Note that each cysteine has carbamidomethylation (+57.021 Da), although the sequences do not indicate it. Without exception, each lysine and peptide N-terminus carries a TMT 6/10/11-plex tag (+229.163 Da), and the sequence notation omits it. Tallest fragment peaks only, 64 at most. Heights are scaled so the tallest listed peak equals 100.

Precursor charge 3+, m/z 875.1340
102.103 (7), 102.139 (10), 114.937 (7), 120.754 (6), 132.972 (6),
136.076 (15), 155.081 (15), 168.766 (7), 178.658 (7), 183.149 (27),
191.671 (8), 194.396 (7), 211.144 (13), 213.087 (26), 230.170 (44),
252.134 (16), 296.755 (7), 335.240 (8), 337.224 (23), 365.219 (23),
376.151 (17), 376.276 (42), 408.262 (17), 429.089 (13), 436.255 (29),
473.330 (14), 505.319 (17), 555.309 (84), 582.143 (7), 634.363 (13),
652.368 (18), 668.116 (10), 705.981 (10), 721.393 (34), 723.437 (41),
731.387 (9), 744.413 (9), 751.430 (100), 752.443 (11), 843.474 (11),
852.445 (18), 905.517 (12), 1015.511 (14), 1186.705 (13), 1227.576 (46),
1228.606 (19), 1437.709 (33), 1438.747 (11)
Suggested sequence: GPGNPVPGPLAPLPDYMSEEK, secure, 99%
Formula: C113[13C]8H189N25[15N]2O35S; Monoisotopic mass: 2622.3769 Da; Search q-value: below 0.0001; Source protein: Pre-mRNA-processing-splicing factor 8 (Prpf8, G3V6H2); Location: 9-29; Taxon: Rattus norvegicus; Observed mass: 2622.380 Da
Peak assignments: Y immonium (136.076), int. PG (155.081), int. PL-CO (183.149), int. PL (211.144), int. PD (213.087), intact tag (230.170), int. PGP (252.134), int. PGPL (365.219), int. PDY (376.151), y1 (376.276), int. PGPLA (436.255), y2 (505.319), b4 (555.309), y3 (634.363), b5 (652.368), y4 (721.393), a6 (723.437), b6 (751.430), y5 (852.445), b8 (905.517), y6 (1015.511), y8 (1227.576), y10 (1437.709)

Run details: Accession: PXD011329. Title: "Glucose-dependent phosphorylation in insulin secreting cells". Sample from Rattus norvegicus. Sample conditions: strain: INS-1E; material: cell lysate; medium: Krebs-Ringer bicarbonate HEPES buffer; multiplexed conditions: high glucose 16.7 mM and low glucose 2.5 mM at 5, 30 and 60 min. Proteins were proteolysed with trypsin. MS used: LTQ Orbitrap Elite.